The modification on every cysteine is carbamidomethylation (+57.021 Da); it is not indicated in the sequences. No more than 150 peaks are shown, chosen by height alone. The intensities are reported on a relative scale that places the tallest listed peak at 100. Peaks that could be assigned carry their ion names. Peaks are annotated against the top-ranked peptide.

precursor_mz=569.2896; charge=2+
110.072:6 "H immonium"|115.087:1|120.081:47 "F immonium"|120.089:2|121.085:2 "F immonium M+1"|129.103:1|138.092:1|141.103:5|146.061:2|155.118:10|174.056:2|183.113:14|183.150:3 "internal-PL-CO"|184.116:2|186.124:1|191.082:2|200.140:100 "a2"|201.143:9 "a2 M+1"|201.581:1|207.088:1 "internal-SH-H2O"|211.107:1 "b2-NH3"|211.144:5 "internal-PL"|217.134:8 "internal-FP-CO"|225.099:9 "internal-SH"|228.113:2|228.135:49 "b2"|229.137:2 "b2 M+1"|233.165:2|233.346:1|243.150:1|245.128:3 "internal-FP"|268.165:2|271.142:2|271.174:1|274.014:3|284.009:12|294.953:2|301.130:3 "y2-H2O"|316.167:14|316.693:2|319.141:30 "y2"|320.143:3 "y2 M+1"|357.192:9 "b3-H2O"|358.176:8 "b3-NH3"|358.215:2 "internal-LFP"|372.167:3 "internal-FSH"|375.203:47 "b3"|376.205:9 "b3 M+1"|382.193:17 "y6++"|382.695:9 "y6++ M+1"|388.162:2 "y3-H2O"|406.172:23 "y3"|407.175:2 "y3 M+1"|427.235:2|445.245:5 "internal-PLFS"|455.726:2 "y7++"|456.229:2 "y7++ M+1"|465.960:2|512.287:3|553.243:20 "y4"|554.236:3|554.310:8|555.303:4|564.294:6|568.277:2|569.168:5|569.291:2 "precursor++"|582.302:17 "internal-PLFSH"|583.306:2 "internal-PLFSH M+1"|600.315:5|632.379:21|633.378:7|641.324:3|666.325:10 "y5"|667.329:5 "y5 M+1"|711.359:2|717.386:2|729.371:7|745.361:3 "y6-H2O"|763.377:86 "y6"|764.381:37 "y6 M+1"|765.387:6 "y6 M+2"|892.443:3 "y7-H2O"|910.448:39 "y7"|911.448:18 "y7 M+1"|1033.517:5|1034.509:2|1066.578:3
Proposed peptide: NLFPLFSHY
Chance of being right: 0.99
Runners-up: none close
Mods: none; Formula: C57H76N12O13; Protein: RAD50-interacting protein 1 (RINT1, Q6NUQ1); Measured neutral mass: 1136.565 Da

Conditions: The sample comes from Homo sapiens. Frag. method: HCD.